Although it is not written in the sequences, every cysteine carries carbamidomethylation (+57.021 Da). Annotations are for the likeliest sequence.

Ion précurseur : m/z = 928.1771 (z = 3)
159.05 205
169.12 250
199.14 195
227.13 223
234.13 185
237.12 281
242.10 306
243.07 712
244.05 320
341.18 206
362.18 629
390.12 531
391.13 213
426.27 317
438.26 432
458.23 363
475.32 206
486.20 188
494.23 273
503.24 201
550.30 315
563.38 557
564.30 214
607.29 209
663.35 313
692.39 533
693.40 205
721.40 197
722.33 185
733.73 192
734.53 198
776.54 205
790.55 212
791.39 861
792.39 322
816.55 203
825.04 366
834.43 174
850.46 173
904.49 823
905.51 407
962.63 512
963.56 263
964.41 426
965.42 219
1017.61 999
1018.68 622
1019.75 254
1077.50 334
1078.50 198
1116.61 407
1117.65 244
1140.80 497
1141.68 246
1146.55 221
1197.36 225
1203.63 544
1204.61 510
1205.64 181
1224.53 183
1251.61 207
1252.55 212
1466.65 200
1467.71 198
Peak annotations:
159.05	imm. W
242.10	y2
243.07	b3
390.12	b4
426.27	y4
486.20	b5-NH3
503.24	b5
563.38	y5
564.30	y5+i
692.39	y6
693.40	y6+i
733.73	b14²⁺
790.55	b15²⁺
791.39	y7
792.39	y7+i
825.04	b16-H2O²⁺
904.49	y8
905.51	y8+i
962.63	y18²⁺
1017.61	y9
1018.68	y9+i
1116.61	y10
1117.65	y10+i
1140.80	y21²⁺
1197.36	y22²⁺
1203.63	y11
1204.61	y11+i
1224.53	b11
1466.65	b14
1467.71	b14+i
Rank 1: AGNFIGWLHIDGANLSVLLVEHALSK(+8.01) 99%
Precursor mass error: +1.3 ppm
Bonds covered: 15 of 25
From protein: Staphylococcal nuclease domain-containing protein 1 (SND1, Q7KZF4)
Position in protein: 604-629
Organism: Homo sapiens
Precursor neutral mass: 2781.509 Da

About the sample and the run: The biological source of the sample is Homo sapiens. Instrument: Orbitrap Fusion. Expect fragment mass errors of up to 0.5 m/z.